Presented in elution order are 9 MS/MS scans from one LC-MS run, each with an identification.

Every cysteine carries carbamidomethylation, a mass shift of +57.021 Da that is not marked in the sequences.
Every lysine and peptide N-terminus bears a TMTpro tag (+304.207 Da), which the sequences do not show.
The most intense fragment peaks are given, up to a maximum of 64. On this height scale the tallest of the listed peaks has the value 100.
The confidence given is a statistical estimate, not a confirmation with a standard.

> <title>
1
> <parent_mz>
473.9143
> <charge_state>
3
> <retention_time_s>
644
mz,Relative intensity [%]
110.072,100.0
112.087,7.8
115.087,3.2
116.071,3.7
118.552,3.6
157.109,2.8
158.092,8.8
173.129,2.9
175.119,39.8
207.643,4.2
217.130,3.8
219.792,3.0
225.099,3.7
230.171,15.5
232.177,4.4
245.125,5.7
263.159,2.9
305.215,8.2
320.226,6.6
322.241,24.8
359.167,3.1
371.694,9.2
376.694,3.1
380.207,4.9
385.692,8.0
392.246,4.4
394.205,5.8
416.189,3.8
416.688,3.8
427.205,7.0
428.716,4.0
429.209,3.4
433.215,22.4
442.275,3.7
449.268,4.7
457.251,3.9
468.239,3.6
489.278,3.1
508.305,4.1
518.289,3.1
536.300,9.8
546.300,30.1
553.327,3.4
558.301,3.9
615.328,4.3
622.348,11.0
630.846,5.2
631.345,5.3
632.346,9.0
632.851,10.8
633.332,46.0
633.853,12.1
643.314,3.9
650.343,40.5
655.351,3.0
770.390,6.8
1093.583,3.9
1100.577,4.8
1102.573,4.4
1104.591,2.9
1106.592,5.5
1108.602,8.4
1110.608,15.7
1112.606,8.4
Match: SGSNHSLGNSR
Chance of being right: 99%
Calculated mass: 1418.7187 Da
Matched intensity: 62%
Order not shown by the fragments: G8-S10
Peak labels:
  110.072 imm(H)
  633.332 y6
  650.343 b4
  175.119 y1
  546.300 y5
  433.215 y4
  622.348 a4
  536.300 b3
  158.092 y1-NH3
  305.215 cleaved tag
  112.087 imm(R-NH3)
  770.390 y7
  394.205 b5^2
  245.125 y2-NH3
  449.268 b2
  392.246 b1
  508.305 a3
  428.716 b6-H2O^2
  416.189 y4-NH3
  225.099 int(HS)
  468.239 prec-NH3^3
  429.209 b6-NH3^2
  376.694 y7-H2O^2
  359.167 y3-NH3
  518.289 b3-H2O
  157.109 y1-H2O

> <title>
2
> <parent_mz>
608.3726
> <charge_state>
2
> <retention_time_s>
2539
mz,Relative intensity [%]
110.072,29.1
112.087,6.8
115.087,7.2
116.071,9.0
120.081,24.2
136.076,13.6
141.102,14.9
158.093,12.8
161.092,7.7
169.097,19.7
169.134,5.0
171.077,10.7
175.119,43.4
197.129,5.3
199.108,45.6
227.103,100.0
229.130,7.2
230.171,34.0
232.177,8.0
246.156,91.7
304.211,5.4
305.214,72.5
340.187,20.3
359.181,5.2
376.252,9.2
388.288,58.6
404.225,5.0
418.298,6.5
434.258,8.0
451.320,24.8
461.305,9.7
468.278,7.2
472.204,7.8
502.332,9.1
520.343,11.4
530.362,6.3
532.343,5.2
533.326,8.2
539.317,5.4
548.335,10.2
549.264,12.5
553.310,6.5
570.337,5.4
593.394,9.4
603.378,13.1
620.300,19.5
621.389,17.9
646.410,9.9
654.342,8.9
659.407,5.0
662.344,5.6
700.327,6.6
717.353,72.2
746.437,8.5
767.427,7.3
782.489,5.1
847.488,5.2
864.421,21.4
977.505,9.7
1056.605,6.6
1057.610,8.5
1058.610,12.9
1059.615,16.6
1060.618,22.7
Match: EVLPAVQR
Chance of being right: 90%
Calculated mass: 1214.7308 Da
Matched intensity: 16%
Order not shown by the fragments: P4-Q7
Peak labels:
  305.214 cleaved tag
  175.119 y1
  158.093 y1-NH3
  646.410 b3
  533.326 b2
  434.258 b1
  112.087 imm(R-NH3)
  553.310 y5-NH3
  570.337 y5
  782.489 y7

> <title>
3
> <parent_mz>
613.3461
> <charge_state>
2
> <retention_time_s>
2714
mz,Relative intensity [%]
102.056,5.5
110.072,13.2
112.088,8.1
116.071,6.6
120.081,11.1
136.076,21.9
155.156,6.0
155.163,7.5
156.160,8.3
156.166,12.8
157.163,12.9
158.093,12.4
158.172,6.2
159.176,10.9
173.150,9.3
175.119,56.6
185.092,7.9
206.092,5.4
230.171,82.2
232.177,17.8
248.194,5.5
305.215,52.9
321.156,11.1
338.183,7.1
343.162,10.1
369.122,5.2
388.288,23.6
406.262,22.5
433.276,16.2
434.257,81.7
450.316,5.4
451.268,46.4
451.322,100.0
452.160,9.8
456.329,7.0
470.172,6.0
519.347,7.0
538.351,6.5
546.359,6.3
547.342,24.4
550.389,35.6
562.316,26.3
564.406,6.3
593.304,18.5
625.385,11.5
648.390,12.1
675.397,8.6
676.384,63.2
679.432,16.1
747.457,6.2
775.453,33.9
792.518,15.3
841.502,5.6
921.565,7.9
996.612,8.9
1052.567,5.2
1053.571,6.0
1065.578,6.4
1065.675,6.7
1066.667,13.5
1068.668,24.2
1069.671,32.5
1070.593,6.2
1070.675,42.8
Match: QLNDIYR
Chance of being right: 90%
Calculated mass: 1224.6787 Da
Matched intensity: 20%
Order not shown by the fragments: N3-D4
Peak labels:
  175.119 y1
  305.215 cleaved tag
  451.268 y3
  136.076 imm(Y)
  433.276 b1
  158.093 y1-NH3
  321.156 y2-NH3
  112.088 imm(R-NH3)
  338.183 y2
  546.359 b2

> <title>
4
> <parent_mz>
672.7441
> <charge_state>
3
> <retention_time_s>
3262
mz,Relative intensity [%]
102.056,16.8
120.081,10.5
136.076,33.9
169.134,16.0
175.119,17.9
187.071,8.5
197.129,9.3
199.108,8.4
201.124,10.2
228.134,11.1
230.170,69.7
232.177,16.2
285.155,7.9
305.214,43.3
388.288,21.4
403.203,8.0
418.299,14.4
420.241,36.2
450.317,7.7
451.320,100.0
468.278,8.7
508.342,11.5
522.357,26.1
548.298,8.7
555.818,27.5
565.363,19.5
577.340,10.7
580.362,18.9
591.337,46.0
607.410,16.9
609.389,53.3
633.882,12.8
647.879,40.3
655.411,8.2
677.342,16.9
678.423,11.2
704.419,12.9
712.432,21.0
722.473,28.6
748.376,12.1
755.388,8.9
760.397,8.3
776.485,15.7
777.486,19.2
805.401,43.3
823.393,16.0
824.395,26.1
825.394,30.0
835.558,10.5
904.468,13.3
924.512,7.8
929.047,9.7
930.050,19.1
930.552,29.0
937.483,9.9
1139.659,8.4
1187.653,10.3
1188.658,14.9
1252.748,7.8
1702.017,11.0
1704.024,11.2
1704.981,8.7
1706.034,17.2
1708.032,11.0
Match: DKEEALLSAK
Chance of being right: 99%
Calculated mass: 2015.2084 Da
Matched intensity: 35%
Order not shown by the fragments: K2-E4
Peak labels:
  451.320 y1
  609.389 y3
  591.337 b5^2
  305.214 cleaved tag
  647.879 b6^2
  420.241 b1
  722.473 y4
  555.818 b4^2
  522.357 y2
  102.056 imm(E)
  704.419 b7^2
  835.558 y5
Likely co-fragmented peptide: DQEAGVTSNVFNK, 3+, precursor 673.03. Ions: b2 548.298, y2 565.363, b3 677.342, y3 712.432, b4 748.376, b5 805.401, b6 904.468

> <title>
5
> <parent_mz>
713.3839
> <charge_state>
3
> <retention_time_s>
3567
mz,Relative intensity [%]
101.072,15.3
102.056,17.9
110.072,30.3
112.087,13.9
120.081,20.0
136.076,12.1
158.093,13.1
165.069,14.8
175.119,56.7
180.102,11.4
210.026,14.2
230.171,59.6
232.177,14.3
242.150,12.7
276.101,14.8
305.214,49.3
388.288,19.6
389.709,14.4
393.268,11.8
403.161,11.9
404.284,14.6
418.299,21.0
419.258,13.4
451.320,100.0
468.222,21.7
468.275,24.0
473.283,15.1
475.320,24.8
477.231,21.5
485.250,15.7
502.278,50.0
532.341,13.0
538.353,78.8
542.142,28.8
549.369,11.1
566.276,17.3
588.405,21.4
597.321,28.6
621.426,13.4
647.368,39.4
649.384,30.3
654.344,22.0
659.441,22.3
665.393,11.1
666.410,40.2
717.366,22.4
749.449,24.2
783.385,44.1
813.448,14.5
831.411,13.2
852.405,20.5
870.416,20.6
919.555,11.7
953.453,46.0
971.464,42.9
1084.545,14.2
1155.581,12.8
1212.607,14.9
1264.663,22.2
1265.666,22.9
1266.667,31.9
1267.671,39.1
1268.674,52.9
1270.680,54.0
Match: YEGESTLAGLM[Oxidation]QSK
Chance of being right: 99%
Calculated mass: 2137.1222 Da
Matched intensity: 42%
Order not shown by the fragments: none
Peak labels:
  451.320 y1
  538.353 y2
  305.214 cleaved tag
  953.453 b6-H2O
  783.385 b4
  971.464 b6
  666.410 y3
  649.384 y3-NH3
  597.321 b2
  749.449 y4-CH4SO
  468.275 b1
  654.344 b3
  870.416 b5
  852.405 b5-H2O
  102.056 imm(E)
  101.072 imm(Q)
  1212.607 b9
  813.448 y4
  1084.545 b7
  1155.581 b8
  242.150 int(LAG)
  136.076 imm(Y)
  919.555 y6-CH4SO

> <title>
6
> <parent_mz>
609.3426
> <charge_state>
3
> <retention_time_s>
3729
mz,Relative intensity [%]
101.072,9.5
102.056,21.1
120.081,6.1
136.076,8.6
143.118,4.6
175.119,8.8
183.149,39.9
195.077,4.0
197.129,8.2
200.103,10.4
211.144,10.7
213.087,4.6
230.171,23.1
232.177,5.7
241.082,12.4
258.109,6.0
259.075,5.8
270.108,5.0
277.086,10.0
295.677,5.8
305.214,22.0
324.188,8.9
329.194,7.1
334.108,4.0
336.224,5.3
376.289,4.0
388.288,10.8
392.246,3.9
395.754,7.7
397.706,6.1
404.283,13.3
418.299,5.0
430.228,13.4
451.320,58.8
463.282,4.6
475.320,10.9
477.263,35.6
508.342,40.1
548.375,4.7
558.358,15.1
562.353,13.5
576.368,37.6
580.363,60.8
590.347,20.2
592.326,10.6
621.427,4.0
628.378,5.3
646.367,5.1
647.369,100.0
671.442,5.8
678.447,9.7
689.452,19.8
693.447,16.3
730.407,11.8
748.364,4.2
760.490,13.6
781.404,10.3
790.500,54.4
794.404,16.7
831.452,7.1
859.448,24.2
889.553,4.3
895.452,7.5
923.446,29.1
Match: GDLGM[Oxidation]EIPIEK
Chance of being right: 90%
Calculated mass: 1825.0152 Da
Matched intensity: 58%
Order not shown by the fragments: G1-D2
Peak labels:
  647.369 b4
  580.363 y2
  451.320 y1
  790.500 y4
  183.149 int(IP-CO)
  477.263 b2
  923.446 b6
  859.448 b6-CH4SO
  305.214 cleaved tag
  102.056 imm(E)
  590.347 b3
  794.404 b5
  693.447 y3
  562.353 a3
  730.407 b5-CH4SO
  211.144 int(IP)
  277.086 int(M[Oxidation]E)
  395.754 y4^2
  895.452 a6
  259.075 int(M[Oxidation]E-H2O)
  334.108 int(GM[Oxidation]E)

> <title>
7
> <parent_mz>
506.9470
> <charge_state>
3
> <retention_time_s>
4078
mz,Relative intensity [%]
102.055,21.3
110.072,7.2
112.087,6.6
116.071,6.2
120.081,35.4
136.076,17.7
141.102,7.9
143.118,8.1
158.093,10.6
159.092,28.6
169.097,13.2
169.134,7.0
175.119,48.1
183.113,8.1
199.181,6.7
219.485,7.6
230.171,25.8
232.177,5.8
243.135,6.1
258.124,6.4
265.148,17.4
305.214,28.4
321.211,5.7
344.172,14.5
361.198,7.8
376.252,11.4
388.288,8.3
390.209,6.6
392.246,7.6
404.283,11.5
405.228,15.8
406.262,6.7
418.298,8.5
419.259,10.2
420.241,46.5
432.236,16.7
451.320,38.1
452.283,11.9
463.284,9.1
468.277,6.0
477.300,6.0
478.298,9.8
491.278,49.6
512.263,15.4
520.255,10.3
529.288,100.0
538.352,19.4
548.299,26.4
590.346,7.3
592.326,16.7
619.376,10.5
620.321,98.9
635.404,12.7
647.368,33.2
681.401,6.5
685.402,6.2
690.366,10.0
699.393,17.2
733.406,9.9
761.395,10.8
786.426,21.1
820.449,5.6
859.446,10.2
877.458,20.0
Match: DAELSGIPAWR
Chance of being right: 99%
Calculated mass: 1517.8163 Da
Matched intensity: 59%
Order not shown by the fragments: none
Peak labels:
  529.288 y4
  620.321 b3
  491.278 b2
  175.119 y1
  420.241 b1
  159.092 imm(W)
  305.214 cleaved tag
  102.055 imm(E)
  786.426 y7
  877.458 b6
  265.148 y4^2
  699.393 y6
  592.326 a3
  432.236 y3
  512.263 y4-NH3
  344.172 y2-NH3
  169.097 int(PA)
  158.093 y1-NH3
  859.446 b6-H2O
  733.406 b4
  463.284 a2
  141.102 int(PA-CO)
  361.198 y2
  392.246 a1
  112.087 imm(R-NH3)
  258.124 int(AW)
  243.135 int(EL)

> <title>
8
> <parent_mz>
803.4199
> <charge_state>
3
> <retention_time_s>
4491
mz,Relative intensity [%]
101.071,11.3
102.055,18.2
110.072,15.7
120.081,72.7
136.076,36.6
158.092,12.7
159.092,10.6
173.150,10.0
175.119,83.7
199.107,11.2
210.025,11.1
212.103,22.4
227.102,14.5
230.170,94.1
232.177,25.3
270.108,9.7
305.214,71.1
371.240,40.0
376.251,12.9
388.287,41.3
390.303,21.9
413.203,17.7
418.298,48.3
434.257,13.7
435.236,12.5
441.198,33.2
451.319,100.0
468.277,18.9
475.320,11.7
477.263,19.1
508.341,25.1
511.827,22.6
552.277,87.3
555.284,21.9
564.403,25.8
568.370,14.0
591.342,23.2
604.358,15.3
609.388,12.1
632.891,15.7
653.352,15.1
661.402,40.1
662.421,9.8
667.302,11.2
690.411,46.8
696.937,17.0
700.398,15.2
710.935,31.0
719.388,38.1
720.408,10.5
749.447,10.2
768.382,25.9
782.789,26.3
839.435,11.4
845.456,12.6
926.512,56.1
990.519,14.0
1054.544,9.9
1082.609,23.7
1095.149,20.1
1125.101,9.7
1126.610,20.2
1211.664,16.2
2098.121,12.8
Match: LGEDFSELNKDFTER
Chance of being right: 90%
Calculated mass: 2407.2516 Da
Matched intensity: 29%
Order not shown by the fragments: F5-K10, F12-E14
Peak labels:
  552.277 y4
  175.119 y1
  120.081 imm(F)
  305.214 cleaved tag
  418.298 b1
  719.388 b4
  390.303 a1
  102.055 imm(E)
  604.358 b3
  158.092 y1-NH3
  475.320 b2
  667.302 y5

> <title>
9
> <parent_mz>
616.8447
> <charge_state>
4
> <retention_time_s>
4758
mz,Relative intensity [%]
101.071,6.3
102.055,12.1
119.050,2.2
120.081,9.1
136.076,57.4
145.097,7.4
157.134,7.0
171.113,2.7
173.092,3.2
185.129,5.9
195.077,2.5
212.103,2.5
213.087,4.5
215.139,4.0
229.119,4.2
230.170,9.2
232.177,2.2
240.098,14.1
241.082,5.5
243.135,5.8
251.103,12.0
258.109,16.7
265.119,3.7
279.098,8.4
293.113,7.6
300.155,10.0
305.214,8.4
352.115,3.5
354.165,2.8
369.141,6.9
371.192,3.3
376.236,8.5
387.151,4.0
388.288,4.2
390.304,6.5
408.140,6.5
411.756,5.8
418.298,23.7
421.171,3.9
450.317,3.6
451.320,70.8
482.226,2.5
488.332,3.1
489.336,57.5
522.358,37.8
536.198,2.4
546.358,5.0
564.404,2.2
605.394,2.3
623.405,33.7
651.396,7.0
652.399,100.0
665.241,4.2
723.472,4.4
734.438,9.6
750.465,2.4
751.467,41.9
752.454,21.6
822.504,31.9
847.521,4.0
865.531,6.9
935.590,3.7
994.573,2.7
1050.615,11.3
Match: LAYVALDYEQELETAK
Chance of being right: 99%
Calculated mass: 2463.3394 Da
Matched intensity: 88%
Order not shown by the fragments: Y8-Q10
Peak labels:
  652.399 b3
  451.320 y1
  489.336 b2
  136.076 imm(Y)
  751.467 b4
  522.358 y2
  623.405 y3
  822.504 b5
  418.298 b1
  752.454 y4
  258.109 int(EQ)
  240.098 int(EQ-H2O)
  102.055 imm(E)
  251.103 int(DY-CO)
  1050.615 b7
  300.155 int(ALD)
  734.438 y4-H2O
  305.214 cleaved tag
  279.098 int(DY)
  293.113 int(YE)
  145.097 int(TA-CO)
  157.134 int(AL-CO)
  369.141 int(EQE-H2O)
  865.531 y5
  390.304 a1
  408.140 int(DYE)
  101.071 imm(Q)
  185.129 int(AL)
  243.135 int(EL)
  723.472 a4
  229.119 int(LD)
  387.151 int(EQE)
  215.139 int(EL-CO)
  847.521 y5-H2O
  421.171 int(YEQ)
  265.119 int(YE-CO)
  935.590 b6
  371.192 int(QEL)
  173.092 int(TA)
  994.573 y6
  171.113 int(VA)
  536.198 int(DYEQ)
  605.394 y3-H2O

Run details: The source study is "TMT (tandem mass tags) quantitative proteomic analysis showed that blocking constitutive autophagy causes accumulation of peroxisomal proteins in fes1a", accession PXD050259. The sample was prepared from Arabidopsis thaliana. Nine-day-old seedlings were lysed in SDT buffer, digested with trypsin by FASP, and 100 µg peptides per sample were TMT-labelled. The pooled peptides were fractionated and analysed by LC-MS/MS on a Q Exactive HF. Conditions of this sample: material: seedlings; medium: MS solid medium. Protease: trypsin. Run on Q Exactive HF, fragmented with HCD.